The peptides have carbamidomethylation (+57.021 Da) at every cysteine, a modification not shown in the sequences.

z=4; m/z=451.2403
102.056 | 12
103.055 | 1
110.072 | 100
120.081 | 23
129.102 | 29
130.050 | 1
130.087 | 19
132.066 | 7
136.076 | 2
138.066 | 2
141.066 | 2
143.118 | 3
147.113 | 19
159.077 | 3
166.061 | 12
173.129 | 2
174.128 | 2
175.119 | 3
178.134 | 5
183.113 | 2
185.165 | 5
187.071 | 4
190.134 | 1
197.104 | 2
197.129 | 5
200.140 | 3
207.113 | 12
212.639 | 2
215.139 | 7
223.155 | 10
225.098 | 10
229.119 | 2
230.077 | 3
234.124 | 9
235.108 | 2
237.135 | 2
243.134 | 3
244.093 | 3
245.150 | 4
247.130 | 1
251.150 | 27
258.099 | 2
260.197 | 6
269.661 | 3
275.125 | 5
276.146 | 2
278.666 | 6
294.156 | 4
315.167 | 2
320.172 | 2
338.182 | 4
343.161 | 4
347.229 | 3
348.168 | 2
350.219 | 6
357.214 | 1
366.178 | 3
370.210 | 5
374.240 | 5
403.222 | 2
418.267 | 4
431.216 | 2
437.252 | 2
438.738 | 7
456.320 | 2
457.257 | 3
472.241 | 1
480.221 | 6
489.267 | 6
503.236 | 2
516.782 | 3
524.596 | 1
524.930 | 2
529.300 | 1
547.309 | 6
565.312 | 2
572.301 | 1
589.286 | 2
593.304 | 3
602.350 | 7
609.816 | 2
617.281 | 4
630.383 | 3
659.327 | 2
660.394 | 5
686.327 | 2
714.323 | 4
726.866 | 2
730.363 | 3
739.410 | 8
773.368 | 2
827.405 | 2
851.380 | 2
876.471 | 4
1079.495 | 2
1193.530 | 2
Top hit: VLHSFGEGVHHLDNLK
Est. probability: 0.99
Modified residues: none | Molecular formula: C81H124N24O23 | Calculated monoisotopic mass: 1800.9271 Da | Precursor mass error: +2.8 ppm | Explained intensity: 71% | Cleavages seen: 12 of 15 | Order not shown by the fragments: V1-H3, G6-E7
Fragment ions: immonium E (102.056) | immonium H (110.072) | immonium F (120.081) | y1-18 (129.102) | y1-17 (130.087) | y1 (147.113) | int(GE-28) (159.077) | a2 (185.165) | int(GE) (187.071) | int(HS-28) (197.104) | int(SF-28) (207.113) | int(LH-28) (223.155) | int(HS) (225.098) | int(LD) (229.119) | int(DN) (230.077) | int(SF) (235.108) | int(VH) (237.135) | int(GEG) (244.093) | int(HH-28) (247.130) | int(LH) (251.150) | y2 (260.197) | int(HH) (275.125) | int(GVH) (294.156) | int(LHS-18) (320.172) | int(LHS) (338.182) | int(LDN) (343.161) | b3 (350.219) | y3-17 (357.214) | int(HLD) (366.178) | y6^2 (370.210) | y3 (374.240) | int(GVHH) (431.216) | b4 (437.252) | y7^2 (438.738) | y4-17 (472.241) | int(HLDN) (480.221) | y4 (489.267) | int(HHLD) (503.236) | y9^2 (516.782) | y10-18^2 (572.301) | y5 (602.350) | y11^2 (609.816) | y13^2 (726.866) | y6 (739.410) | b8 (827.405) | y7 (876.471)

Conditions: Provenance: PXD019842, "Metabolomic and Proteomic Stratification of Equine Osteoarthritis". Species of origin: Equus caballus. Conditions of this sample: material: synovial fluid; extract: native (no depletion). Proteins were digested with trypsin. Tandem mass spectra were obtained on Q Exactive.